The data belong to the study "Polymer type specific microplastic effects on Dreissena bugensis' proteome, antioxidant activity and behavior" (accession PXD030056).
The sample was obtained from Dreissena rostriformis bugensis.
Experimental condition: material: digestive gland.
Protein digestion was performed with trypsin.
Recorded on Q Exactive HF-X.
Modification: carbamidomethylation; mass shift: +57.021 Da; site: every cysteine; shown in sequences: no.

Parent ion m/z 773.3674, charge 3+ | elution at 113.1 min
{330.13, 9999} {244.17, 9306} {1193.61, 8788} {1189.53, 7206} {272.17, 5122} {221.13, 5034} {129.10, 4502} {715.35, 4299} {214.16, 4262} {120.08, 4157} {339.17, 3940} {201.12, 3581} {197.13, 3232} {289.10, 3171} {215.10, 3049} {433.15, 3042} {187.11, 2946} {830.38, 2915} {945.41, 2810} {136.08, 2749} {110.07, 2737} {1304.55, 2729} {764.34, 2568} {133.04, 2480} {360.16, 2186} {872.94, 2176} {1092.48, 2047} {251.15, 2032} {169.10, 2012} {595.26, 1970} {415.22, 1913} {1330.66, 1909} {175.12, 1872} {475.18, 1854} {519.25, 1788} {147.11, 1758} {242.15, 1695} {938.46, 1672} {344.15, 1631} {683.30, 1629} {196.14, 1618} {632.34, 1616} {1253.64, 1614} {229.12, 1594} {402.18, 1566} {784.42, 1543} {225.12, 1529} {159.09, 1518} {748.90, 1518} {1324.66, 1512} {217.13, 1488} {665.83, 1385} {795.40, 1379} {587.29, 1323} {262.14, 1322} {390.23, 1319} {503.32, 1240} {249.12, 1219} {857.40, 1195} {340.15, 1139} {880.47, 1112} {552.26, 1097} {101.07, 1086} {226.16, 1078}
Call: VDDIMWDIHPTDTFELKDK
Confidence: high
Elemental formula: C104H156N24O34S | Calculated monoisotopic mass: 2317.0936 Da | Explained intensity: 37% | Backbone bonds with an ion: 11 of 18 | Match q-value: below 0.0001 | From protein: Piwi (DPMN_150059, A0A9D4J1P3) | Residues: 386-404 | Precursor neutral mass: 2317.080 Da | Stretches of unproven order: V1-D2, W6-I8, P10-D12, T13-E15
Ions assigned:
110.07  H immonium
120.08  F immonium
129.10  y(1)-H2O
147.11  y(1)
159.09  W immonium
187.11  a(2)
215.10  b(2)
262.14  y(2)
330.13  b(3)
344.15  DDI internal
360.16  DIM internal
390.23  y(3)
433.15  MWD internal
475.18  DDIM internal
503.32  y(4)
552.26  WDIH internal
665.83  y(11)++
872.94  y(14)++
880.47  y(7)
938.46  y(15)++
1193.61  y(10)
1330.66  y(11)
Likely also present: QIDPFDDGAWEPR, charge 2, m/z 773.35; its peaks: y(1) 175.12, b(2) 242.15, y(2) 272.17, y(4) 587.29, y(6) 715.35, y(7) 830.38, y(8) 945.41, y(9) 1092.48, y(10) 1189.53, y(11) 1304.55